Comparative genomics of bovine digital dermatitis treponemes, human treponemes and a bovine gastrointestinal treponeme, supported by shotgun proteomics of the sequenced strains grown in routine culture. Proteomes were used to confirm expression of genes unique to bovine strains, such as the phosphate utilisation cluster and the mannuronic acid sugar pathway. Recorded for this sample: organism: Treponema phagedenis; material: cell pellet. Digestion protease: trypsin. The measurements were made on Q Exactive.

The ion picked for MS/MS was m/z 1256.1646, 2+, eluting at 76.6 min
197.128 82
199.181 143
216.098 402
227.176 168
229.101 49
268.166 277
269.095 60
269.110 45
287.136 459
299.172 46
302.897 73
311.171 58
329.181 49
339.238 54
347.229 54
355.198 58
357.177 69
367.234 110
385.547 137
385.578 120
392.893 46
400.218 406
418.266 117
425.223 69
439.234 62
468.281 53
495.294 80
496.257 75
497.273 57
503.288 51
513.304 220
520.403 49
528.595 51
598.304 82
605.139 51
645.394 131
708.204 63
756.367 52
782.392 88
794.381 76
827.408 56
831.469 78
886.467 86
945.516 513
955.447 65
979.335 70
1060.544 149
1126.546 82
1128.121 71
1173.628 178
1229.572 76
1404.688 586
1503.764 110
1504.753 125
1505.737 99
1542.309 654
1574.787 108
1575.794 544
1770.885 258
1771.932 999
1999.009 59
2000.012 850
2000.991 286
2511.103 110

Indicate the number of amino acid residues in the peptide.
The peptide is 24 residues long.

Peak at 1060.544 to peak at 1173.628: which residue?
The gap is 113.084, which matches leucine or isoleucine (L/I), residue mass 113.084.

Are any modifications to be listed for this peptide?
The answer is yes: carbamidomethylation on C12.

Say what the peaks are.
347.229 is y3+ | 418.266 is y4+ | 645.394 is y6+ | 831.469 is y7+ | 945.516 is y9+ | 1060.544 is y10+ | 1173.628 is y11+ | 1404.688 is y13+ | 1503.764 is y14+ | 1999.009 is y19+ | 227.176 is b2+ | 513.304 is b5+ | 495.294 is b5-H2O+ | 199.181 is a2+ | 268.166 is internal PVA | 287.136 is internal SQA | 299.172 is internal NIA | 311.171 is internal ISQ-H2O | 329.181 is internal ISQ | 357.177 is internal ALDG | 367.234 is internal PVAV | 400.218 is internal ISQA | 425.223 is internal PMPV | 496.257 is internal PMPVA | 598.304 is internal PVAVC[Carbamidomethyl]A

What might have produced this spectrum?
LISQAPMPVAVC[Carbamidomethyl]ALDGGWNIASIK
Assignment confidence: 0.99

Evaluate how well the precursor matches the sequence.
From the calculated m/z, 1256.1585, an error of +4.8 ppm follows.

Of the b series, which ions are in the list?
b2 and b5.

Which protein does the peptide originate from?
1-acyl-sn-glycerol-3-phosphate acyltransferase (FUT82_06700, A0AAE6ISZ9, Treponema phagedenis), residues 176 to 199; it is shared, with other genes numbering 1.